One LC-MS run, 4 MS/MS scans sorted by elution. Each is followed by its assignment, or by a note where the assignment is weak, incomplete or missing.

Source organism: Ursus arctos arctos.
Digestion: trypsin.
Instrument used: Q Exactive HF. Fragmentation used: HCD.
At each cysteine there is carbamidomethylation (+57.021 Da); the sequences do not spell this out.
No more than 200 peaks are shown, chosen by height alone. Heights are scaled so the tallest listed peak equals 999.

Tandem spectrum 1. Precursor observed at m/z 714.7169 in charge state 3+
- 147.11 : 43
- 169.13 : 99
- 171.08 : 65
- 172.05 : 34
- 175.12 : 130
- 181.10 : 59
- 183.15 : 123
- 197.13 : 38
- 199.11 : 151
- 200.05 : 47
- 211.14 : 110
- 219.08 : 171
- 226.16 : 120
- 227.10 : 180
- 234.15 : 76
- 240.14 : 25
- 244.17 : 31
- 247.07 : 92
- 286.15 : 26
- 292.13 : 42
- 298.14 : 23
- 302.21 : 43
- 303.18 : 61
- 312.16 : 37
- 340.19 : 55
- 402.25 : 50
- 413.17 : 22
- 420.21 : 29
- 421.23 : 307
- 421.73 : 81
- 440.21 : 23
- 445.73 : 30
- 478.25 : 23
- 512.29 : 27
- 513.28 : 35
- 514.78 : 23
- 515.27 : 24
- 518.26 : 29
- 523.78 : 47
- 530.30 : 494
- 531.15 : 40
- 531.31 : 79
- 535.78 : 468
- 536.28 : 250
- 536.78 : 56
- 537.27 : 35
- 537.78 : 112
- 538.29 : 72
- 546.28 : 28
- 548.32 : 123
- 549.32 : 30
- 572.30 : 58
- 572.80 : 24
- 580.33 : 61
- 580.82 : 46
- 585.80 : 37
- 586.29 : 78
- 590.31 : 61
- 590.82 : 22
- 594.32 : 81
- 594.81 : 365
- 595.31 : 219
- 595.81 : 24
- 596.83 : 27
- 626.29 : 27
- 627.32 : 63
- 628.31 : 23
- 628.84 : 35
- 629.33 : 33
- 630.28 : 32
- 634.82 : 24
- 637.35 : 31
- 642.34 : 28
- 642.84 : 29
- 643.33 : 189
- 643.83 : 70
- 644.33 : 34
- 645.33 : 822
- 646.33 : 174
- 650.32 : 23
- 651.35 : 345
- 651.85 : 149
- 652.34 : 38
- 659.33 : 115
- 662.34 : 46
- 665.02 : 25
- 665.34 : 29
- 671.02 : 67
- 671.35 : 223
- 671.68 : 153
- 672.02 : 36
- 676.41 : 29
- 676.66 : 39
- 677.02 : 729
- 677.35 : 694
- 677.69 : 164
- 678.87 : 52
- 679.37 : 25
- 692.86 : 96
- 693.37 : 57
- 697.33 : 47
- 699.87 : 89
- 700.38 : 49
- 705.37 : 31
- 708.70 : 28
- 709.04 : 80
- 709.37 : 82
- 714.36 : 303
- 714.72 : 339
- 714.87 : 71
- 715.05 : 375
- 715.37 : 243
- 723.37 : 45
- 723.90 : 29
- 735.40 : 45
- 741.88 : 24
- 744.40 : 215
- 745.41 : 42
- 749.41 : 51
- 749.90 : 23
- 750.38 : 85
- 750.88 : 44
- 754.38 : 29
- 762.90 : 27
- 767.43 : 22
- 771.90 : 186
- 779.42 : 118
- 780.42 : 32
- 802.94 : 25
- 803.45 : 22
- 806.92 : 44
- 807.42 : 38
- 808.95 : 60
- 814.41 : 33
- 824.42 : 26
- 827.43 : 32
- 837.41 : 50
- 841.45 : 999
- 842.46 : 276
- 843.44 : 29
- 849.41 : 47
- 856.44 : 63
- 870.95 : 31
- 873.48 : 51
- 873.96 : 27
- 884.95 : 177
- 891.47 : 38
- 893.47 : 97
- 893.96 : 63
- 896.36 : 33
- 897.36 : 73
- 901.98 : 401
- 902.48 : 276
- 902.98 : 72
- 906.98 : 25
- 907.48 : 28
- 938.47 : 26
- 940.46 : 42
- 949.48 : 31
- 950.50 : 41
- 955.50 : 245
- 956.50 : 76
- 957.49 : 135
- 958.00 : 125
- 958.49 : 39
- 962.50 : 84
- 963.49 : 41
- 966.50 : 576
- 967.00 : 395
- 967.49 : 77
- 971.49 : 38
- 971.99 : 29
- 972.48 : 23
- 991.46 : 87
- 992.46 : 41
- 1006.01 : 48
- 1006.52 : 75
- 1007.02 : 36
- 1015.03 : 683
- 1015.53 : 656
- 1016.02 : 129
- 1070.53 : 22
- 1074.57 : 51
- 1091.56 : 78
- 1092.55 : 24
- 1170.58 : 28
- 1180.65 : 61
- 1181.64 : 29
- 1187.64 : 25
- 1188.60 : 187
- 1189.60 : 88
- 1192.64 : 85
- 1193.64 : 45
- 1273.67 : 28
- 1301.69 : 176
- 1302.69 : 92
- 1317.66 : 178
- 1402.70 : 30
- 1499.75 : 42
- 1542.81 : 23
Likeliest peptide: no peptide assigned

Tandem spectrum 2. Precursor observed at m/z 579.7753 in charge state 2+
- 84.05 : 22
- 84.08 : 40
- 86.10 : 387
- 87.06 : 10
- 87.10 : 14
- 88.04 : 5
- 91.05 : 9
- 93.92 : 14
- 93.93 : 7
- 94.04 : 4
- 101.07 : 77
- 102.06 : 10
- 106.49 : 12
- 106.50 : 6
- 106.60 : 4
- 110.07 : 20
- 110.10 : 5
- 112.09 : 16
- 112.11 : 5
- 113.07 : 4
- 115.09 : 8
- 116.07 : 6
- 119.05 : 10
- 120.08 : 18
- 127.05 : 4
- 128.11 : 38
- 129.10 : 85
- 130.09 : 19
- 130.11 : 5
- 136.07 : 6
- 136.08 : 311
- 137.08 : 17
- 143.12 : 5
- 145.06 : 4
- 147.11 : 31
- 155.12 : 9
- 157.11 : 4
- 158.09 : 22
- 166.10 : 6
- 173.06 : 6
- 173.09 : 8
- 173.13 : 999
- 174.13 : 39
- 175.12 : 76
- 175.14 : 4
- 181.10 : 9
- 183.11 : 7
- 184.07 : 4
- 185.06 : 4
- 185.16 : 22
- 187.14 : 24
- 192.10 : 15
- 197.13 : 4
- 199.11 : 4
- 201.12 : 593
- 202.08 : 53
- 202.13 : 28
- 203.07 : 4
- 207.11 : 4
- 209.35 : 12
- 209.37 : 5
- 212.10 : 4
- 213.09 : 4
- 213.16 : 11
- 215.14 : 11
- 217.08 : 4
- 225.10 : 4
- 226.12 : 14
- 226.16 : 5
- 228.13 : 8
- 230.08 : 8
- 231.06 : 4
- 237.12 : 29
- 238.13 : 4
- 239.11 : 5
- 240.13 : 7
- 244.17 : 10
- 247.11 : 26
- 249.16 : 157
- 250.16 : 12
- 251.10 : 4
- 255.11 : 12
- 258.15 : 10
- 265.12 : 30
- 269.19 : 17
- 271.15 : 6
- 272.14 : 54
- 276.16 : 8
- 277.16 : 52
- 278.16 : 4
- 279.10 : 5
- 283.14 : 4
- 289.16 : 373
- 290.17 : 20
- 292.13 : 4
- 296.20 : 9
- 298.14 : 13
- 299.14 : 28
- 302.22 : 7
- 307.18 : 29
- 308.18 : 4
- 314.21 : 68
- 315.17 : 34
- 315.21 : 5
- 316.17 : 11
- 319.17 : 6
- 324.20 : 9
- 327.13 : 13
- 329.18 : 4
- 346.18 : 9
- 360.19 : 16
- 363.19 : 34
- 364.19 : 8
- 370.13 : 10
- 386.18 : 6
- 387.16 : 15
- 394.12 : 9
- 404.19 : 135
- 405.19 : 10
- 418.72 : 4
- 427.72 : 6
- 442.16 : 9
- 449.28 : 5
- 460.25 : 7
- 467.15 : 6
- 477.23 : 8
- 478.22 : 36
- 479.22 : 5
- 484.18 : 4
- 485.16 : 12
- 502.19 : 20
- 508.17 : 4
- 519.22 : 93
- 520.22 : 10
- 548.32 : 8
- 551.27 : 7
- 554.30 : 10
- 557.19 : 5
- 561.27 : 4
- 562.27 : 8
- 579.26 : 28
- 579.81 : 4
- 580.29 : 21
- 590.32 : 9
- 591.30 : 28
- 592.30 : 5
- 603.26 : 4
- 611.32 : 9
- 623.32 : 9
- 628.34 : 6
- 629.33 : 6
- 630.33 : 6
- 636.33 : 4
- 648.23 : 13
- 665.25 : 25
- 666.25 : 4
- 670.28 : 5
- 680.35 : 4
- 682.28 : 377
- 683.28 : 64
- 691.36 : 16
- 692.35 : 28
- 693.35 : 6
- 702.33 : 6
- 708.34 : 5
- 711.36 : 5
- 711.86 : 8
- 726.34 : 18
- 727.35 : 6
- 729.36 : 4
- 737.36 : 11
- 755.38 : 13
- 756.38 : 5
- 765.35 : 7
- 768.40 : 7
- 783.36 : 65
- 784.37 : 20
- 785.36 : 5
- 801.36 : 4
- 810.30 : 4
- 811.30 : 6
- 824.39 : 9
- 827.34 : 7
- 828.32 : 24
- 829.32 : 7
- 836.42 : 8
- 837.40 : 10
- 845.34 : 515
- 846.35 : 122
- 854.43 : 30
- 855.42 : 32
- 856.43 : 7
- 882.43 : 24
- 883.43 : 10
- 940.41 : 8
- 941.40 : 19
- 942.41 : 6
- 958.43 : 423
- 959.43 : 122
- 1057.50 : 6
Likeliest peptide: unassigned

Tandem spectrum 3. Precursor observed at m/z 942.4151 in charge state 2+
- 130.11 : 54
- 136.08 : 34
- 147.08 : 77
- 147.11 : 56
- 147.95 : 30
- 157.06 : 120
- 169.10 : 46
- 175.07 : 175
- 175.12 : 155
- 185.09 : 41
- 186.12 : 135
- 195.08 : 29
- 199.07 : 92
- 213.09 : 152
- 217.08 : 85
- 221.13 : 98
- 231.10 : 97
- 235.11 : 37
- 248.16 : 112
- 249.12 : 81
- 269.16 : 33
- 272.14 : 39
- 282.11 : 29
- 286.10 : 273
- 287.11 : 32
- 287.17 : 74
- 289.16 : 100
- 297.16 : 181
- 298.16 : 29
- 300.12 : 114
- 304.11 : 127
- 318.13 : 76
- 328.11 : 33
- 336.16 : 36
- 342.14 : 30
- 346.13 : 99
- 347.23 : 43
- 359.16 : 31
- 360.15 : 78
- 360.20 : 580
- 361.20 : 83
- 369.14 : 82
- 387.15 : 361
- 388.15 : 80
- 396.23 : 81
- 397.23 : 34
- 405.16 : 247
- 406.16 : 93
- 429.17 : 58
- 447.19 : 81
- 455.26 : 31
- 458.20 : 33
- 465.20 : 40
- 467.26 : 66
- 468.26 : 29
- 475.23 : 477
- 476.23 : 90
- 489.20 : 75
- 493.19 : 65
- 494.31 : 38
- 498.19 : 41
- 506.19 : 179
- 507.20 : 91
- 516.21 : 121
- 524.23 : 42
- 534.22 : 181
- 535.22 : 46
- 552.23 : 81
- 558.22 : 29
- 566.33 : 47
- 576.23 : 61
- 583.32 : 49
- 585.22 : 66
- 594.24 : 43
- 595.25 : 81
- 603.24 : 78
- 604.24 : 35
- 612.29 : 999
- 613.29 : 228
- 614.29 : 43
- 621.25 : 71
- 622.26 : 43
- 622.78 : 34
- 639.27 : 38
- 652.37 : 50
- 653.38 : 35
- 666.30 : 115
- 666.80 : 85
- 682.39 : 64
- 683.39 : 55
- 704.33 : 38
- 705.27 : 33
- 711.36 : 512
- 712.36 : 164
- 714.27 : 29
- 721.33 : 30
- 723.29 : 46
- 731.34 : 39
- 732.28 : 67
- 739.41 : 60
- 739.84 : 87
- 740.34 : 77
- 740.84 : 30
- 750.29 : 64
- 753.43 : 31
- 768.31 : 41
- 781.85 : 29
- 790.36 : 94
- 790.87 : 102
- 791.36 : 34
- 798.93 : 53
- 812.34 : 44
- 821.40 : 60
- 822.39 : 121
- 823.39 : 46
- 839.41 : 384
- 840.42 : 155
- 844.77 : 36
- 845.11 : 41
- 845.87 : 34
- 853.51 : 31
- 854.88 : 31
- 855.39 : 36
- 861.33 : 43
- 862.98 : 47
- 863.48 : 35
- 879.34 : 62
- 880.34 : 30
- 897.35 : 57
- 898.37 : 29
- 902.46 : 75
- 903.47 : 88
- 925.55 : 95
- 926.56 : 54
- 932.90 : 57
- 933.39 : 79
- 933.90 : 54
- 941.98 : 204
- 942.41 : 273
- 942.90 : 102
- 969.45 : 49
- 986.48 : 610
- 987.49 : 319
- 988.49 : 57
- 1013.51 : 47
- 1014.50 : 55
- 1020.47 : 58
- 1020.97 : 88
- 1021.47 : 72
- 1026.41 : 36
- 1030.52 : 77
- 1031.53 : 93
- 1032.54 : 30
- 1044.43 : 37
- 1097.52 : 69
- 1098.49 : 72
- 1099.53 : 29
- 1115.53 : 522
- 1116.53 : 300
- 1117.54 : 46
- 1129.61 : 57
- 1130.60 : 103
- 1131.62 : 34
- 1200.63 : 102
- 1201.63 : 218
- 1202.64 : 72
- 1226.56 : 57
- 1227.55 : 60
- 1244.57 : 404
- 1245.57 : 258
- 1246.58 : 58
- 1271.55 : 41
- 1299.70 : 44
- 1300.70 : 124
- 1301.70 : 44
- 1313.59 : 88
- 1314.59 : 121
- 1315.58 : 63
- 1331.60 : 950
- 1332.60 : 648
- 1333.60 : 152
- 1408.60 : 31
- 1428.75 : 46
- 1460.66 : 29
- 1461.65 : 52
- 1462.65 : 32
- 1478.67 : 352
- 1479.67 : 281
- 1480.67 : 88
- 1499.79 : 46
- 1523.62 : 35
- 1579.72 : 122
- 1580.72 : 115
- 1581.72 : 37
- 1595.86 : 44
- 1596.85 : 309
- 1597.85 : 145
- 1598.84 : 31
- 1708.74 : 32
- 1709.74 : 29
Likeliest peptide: SSETFSEEFQVHDANR with an M+1 precursor (confidence 99%)
Matched peaks: 175.12 y1, 289.16 y2, 360.20 y3, 475.23 y4, 612.29 y5, 711.36 y6, 839.41 y7, 986.48 y8, 1115.53 y9, 1244.57 y10, 622.78 y10++, 1331.60 y11, 666.30 y11++, 1478.67 y12, 739.84 y12++, 1579.72 y13, 790.36 y13++, 854.88 y14++, 175.07 b2, 304.11 b3, 405.16 b4, 552.23 b5, 639.27 b6, 897.35 b8, 1044.43 b9, 1271.55 b11, 1408.60 b12, 1523.62 b13, 272.14 y2-NH3, 458.20 y4-NH3, 595.25 y5-NH3, 821.40 y7-H2O, 822.39 y7-NH3, 969.45 y8-NH3, 1097.52 y9-H2O, 1098.49 y9-NH3, 1226.56 y10-H2O, 1227.55 y10-NH3, 1313.59 y11-H2O, 1314.59 y11-NH3, 1460.66 y12-H2O, 1461.65 y12-NH3, 781.85 y13-NH3++, 845.87 y14-H2O++, 157.06 b2-H2O, 286.10 b3-H2O, 387.15 b4-H2O, 534.22 b5-H2O, 621.25 b6-H2O, 750.29 b7-H2O, 879.34 b8-H2O, 1026.41 b9-H2O, 147.08 a2, 524.23 a5, 933.39 prec-NH3++, 199.07 internal SE-H2O, 213.09 internal ET-H2O, 217.08 internal SE, 221.13 internal TF-CO, 231.10 internal ET, 235.11 internal FS, 249.12 internal TF, 300.12 internal SET-H2O, 318.13 internal SET, 328.11 internal SEE-H2O, 336.16 internal TFS, 346.13 internal SEE, 388.15 internal EEF-H2O, 406.16 internal EEF, 465.20 internal SETF, 493.19 internal FSEE, 287.11 b3-H2O isotope, 361.20 y3 isotope, 476.23 y4 isotope, 535.22 b5-H2O isotope, 613.29 y5 isotope, 614.29 y5 2nd isotope, 622.26 b6-H2O isotope, 666.80 y11++ isotope, 712.36 y6 isotope, 740.34 y12++ isotope, 740.84 y12++ 2nd isotope, 790.87 y13++ isotope, 791.36 y13++ 2nd isotope, 823.39 y7-NH3 isotope, 840.42 y7 isotope, 880.34 b8-H2O isotope, 933.90 prec-NH3++ isotope, 987.49 y8 isotope, 988.49 y8 2nd isotope, 1116.53 y9 isotope, 1117.54 y9 2nd isotope, 1245.57 y10 isotope, 1246.58 y10 2nd isotope, 1315.58 y11-NH3 isotope, 1332.60 y11 isotope, 1333.60 y11 2nd isotope, 1462.65 y12-NH3 isotope, 1479.67 y12 isotope, 1480.67 y12 2nd isotope, 1580.72 y13 isotope, 1581.72 y13 2nd isotope

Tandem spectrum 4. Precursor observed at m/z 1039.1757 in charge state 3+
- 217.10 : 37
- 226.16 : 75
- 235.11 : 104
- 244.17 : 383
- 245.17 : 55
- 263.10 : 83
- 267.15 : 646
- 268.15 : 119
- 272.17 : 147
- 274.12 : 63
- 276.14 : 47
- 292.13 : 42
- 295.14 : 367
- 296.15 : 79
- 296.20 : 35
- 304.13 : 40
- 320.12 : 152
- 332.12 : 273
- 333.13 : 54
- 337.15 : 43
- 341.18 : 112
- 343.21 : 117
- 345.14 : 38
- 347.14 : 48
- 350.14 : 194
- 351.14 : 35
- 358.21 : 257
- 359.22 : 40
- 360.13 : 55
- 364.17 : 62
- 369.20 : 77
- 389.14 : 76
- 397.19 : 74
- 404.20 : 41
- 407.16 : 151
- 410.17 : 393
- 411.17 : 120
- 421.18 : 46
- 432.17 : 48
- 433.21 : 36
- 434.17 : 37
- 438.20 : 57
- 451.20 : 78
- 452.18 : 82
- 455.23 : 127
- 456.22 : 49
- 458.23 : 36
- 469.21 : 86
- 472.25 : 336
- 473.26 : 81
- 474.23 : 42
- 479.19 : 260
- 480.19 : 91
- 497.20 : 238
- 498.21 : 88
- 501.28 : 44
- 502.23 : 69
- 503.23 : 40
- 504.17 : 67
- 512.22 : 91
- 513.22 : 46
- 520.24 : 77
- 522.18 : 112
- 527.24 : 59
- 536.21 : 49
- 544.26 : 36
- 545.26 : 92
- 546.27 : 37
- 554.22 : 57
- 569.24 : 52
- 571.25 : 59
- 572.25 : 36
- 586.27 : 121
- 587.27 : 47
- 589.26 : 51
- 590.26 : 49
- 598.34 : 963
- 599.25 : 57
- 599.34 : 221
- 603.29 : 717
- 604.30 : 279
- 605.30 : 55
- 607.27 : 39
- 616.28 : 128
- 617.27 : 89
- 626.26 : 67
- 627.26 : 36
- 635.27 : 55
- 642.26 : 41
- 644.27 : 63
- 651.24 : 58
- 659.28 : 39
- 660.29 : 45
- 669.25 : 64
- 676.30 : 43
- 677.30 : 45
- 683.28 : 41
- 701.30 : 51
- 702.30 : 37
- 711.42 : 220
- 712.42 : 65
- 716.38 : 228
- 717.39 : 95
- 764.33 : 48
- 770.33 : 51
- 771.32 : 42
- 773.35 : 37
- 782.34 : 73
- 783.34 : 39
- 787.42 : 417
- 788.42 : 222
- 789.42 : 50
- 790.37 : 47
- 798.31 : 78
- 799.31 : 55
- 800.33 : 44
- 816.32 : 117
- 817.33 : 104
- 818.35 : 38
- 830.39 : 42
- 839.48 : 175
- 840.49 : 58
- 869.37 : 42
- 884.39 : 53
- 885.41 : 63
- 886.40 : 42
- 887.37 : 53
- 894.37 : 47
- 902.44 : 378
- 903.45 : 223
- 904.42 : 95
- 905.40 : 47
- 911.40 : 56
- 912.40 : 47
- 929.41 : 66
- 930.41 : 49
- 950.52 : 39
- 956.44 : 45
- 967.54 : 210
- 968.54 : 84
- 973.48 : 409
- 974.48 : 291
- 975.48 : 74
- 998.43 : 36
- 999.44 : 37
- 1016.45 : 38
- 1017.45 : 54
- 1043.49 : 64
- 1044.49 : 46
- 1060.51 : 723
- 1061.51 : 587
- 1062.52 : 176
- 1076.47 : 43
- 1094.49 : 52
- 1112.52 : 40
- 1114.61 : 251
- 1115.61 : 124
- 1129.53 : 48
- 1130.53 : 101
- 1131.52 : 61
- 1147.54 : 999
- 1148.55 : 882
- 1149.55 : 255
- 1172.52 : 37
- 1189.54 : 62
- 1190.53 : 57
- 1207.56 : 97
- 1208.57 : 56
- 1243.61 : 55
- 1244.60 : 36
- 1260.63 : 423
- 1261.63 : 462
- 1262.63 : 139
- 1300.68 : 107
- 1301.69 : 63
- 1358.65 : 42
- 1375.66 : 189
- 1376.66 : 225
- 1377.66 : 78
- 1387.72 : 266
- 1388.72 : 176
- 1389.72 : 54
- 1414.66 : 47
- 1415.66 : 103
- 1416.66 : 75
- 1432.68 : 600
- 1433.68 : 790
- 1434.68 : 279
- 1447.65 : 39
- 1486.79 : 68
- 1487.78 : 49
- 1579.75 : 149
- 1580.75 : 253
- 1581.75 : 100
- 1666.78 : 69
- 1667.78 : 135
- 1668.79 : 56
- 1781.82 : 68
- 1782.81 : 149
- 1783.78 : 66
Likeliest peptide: unassigned